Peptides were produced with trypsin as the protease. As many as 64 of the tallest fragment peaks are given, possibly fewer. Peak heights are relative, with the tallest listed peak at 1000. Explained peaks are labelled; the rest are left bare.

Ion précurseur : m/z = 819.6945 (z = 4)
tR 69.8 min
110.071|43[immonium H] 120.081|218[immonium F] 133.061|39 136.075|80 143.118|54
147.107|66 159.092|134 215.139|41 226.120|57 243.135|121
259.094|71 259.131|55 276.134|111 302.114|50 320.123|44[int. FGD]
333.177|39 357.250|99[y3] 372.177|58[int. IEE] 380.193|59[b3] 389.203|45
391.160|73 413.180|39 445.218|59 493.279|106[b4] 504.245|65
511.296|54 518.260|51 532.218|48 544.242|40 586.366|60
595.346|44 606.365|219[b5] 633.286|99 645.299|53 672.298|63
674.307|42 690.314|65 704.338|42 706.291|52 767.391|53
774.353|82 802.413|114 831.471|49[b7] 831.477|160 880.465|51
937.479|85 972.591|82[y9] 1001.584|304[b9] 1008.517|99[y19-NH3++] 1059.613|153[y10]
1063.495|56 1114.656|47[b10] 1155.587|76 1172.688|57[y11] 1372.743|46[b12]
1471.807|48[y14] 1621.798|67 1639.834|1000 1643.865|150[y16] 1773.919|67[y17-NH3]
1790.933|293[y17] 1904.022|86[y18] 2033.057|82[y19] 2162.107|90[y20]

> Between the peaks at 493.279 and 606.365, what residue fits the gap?
The difference is 113.086, which corresponds to leucine or isoleucine (L/I), residue mass 113.084.

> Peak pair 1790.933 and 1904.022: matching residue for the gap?
Here the gap is 113.089, a match for leucine or isoleucine (L/I) with its residue mass of 113.084.

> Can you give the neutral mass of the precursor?
3274.749 Da, where the mass equals 4 times (m/z − 1.00728).

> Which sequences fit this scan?
LHEILPQLGIEEIFGDNANLSGITN[+0.9840]TKPLK
Chance of being right: 0.85

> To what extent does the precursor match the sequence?
Computed m/z 819.6935, giving +1.2 ppm error.

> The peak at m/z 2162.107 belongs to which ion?
m/z 2162.107 is y20: the last 20 residues (EEIFGDNANLSGITNTKPLK), charge 1+.

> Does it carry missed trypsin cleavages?
No missed sites.

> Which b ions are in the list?
b3, b4, b5, b7, b9, b10 and b12.